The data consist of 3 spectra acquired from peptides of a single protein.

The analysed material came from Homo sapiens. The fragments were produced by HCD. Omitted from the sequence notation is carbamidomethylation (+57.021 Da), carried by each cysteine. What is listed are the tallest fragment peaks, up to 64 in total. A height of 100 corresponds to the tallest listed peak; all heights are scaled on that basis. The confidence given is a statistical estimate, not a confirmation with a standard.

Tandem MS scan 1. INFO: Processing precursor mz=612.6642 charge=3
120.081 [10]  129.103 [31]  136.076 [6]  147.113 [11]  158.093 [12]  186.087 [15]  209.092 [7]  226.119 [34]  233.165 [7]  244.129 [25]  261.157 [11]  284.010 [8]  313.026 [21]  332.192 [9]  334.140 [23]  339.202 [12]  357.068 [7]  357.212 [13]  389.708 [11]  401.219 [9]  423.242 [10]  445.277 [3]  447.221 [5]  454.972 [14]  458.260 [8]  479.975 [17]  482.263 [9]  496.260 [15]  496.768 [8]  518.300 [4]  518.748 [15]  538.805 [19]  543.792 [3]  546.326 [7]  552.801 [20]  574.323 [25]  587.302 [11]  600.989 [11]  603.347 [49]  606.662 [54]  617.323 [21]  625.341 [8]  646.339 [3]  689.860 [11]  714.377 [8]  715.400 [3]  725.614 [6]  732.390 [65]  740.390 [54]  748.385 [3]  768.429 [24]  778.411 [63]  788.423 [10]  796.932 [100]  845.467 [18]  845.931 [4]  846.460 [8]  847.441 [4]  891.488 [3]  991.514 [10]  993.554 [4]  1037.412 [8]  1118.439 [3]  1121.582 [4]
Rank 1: DKLTEKEFIEGTLANK 0.99
Peak identities:
* 120.081 = F immonium
* 129.103 = y1-H2O
* 147.113 = y1
* 158.093 = internal AN-CO
* 186.087 = internal AN
* 226.119 = b2-H2O
* 244.129 = b2
* 261.157 = y2
* 332.192 = y3
* 339.202 = b3-H2O
* 357.212 = b3
* 423.242 = y8++
* 445.277 = y4
* 447.221 = internal FIEG
* 458.260 = b4
* 496.260 = b8++
* 496.768 = y9++
* 518.300 = internal KEFI
* 543.792 = b9-H2O++
* 546.326 = y5
* 552.801 = b9++
* 574.323 = y15+++
* 587.302 = b5
* 603.347 = y6
* 606.662 = precursor-H2O+++
* 617.323 = b10++
* 625.341 = y11++
* 689.860 = y12++
* 714.377 = y7-H2O
* 715.400 = b6
* 732.390 = y7
* 740.390 = y13++
* 788.423 = b14++
* 796.932 = y14++
* 845.467 = y8
* 991.514 = b8
* 1121.582 = y10

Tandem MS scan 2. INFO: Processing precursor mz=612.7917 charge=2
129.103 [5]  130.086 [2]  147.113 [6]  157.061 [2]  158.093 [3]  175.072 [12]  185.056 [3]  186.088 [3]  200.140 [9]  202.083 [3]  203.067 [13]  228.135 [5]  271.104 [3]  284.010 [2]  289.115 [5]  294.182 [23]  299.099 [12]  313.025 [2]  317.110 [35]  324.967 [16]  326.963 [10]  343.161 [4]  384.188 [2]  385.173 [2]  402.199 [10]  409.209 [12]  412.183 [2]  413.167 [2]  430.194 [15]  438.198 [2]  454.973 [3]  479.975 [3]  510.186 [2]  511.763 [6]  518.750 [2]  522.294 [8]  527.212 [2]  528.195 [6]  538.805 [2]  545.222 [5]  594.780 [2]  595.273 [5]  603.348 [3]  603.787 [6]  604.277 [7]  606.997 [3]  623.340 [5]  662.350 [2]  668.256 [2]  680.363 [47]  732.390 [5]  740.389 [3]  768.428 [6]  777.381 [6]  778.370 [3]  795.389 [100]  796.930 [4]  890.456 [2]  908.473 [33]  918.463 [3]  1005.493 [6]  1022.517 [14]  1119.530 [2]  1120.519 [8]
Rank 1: DSNLDGTLDFK 0.99
Peak identities:
* 129.103 = y1-H2O
* 130.086 = y1-NH3
* 147.113 = y1
* 175.072 = a2
* 185.056 = b2-H2O
* 200.140 = internal NL-CO
* 202.083 = internal SN
* 203.067 = b2
* 228.135 = internal NL
* 289.115 = a3
* 294.182 = y2
* 299.099 = b3-H2O
* 317.110 = b3
* 343.161 = internal NLD
* 402.199 = a4
* 409.209 = y3
* 412.183 = b4-H2O
* 413.167 = b4-NH3
* 430.194 = b4
* 511.763 = y9++
* 522.294 = y4
* 527.212 = b5-H2O
* 528.195 = b5-NH3
* 545.222 = b5
* 603.787 = precursor-H2O++
* 604.277 = precursor-NH3++
* 623.340 = y5
* 662.350 = y6-H2O
* 680.363 = y6
* 777.381 = y7-H2O
* 778.370 = y7-NH3
* 795.389 = y7
* 890.456 = y8-H2O
* 908.473 = y8
* 1005.493 = y9-NH3
* 1022.517 = y9

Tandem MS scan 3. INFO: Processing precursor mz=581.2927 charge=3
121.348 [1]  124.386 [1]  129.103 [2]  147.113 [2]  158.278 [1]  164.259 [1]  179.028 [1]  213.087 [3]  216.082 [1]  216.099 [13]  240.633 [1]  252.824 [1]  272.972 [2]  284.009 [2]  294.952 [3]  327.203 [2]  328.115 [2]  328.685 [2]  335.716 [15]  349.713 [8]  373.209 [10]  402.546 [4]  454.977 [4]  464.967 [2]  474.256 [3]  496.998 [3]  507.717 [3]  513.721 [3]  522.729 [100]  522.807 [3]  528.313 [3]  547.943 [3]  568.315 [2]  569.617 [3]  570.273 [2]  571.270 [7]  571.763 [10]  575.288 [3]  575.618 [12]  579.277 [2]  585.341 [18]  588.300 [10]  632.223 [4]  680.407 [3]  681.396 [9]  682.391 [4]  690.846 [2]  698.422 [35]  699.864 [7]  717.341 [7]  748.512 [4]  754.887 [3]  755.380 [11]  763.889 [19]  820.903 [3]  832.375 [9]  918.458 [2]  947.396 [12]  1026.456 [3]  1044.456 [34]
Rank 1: EDVKLLPDDENTPEK 0.90
Peak identities:
* 129.103 = y1-H2O
* 147.113 = y1
* 213.087 = internal PD
* 216.099 = internal NT
* 328.115 = internal PDD
* 349.713 = b6++
* 373.209 = y3
* 474.256 = y4
* 513.721 = y9-H2O++
* 522.729 = y9++
* 570.273 = y10-H2O++
* 571.270 = y5-NH3
* 575.288 = precursor-H2O+++
* 575.618 = precursor-NH3+++
* 579.277 = y10++
* 588.300 = y5
* 680.407 = b6-H2O
* 690.846 = y12-H2O++
* 698.422 = b6
* 699.864 = y12++
* 717.341 = y6
* 832.375 = y7
* 947.396 = y8
* 1026.456 = y9-H2O
* 1044.456 = y9

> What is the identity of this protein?
Recoverin (RCVRN, P35243).

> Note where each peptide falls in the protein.
DSNLDGTLDFK (74-84), EDVKLLPDDENTPEK (136-150), DKLTEKEFIEGTLANK (165-180).

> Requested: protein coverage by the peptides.
They cover 42 of 200 residues (21%).